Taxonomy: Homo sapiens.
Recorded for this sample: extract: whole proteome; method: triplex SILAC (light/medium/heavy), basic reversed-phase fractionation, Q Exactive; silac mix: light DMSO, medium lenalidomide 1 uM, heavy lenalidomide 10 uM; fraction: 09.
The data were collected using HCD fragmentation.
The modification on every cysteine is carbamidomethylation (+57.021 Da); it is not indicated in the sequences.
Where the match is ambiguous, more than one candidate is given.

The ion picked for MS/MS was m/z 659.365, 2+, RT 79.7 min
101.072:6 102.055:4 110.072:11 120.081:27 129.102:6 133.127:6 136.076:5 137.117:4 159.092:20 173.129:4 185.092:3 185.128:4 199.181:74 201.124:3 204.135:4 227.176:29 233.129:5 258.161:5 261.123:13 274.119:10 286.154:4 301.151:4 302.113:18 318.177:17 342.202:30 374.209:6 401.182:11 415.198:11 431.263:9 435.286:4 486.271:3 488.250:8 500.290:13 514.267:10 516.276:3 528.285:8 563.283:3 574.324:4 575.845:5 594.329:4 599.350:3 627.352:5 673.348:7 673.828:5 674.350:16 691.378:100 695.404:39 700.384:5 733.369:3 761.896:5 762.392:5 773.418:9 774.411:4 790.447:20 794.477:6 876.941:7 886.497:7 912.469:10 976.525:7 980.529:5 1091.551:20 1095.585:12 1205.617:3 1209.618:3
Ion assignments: 129.102 y1-H2O | 136.076 imm(Y) | 159.092 imm(W) | 199.181 a2 | 204.135 y2 | 227.176 b2 | 233.129 int. PY-CO | 258.161 int. WV-CO | 261.123 int. PY | 274.119 int. DW-CO | 286.154 int. WV | 301.151 y3-NH3 | 302.113 int. DW | 318.177 y3 | 342.202 b3 | 374.209 int. PYI | 401.182 int. DWV | 415.198 int. LDW | 431.263 y4 | 488.250 int. PYIN | 500.290 a4 | 514.267 int. LDWV | 528.285 b4 | 594.329 y5 | 627.352 b5 | 674.350 y6-NH3 | 691.378 y6 | 773.418 y7-NH3 | 790.447 y7 | 976.525 y8 | 1091.551 y9
Proposed peptide: ILDWVPYINGK
Probability correct: 99%
Modifications: none
Intensity explained: 69%
Bonds covered: 8 of 10
Protein match: Cytochrome b-c1 complex subunit 10 (UQCR11, O14957)
Location: 41-51
Organism: Homo sapiens
Measured neutral mass: 1316.715 Da